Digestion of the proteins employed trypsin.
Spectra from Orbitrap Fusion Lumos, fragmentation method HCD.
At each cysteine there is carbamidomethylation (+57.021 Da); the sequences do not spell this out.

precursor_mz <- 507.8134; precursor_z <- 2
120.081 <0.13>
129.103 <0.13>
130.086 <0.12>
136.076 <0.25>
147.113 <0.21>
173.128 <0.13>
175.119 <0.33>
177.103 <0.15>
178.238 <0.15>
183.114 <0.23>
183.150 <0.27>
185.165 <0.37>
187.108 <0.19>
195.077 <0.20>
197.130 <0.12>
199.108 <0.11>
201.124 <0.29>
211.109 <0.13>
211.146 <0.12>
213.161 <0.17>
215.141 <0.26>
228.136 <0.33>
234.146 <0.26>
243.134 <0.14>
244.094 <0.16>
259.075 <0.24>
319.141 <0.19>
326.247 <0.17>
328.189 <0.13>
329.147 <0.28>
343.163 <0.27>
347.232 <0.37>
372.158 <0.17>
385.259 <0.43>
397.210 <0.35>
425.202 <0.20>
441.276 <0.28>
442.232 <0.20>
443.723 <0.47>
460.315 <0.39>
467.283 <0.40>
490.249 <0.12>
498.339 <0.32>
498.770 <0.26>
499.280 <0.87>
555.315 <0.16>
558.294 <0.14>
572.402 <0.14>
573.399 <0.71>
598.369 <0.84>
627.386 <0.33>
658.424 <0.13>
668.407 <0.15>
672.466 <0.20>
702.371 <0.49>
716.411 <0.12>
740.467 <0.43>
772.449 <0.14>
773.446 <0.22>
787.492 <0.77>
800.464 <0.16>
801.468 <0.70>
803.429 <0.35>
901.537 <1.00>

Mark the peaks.
129.103 y1-H2O, 130.086 y1-NH3, 147.113 y1, 211.109 b2-NH3, 228.136 b2, 234.146 y2, 326.247 int(VIL), 328.189 int(DVI), 329.147 int(NDV), 343.163 b3, 347.232 y3, 425.202 b4-NH3, 441.276 int(DVIL), 442.232 b4, 460.315 y4, 555.315 b5, 573.399 y5, 668.407 b6, 672.466 y6, 787.492 y7, 901.537 y8

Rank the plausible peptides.
INDVILLSK
ID confidence: 99%

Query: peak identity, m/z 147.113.
That peak, m/z 147.113, is y1: the last residue (K), charge 1+.

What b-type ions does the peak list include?
b2, b3, b4, b5 and b6.

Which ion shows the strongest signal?
Peak at m/z 901.537, assigned y8: the last 8 residues (NDVILLSK), charge 1+.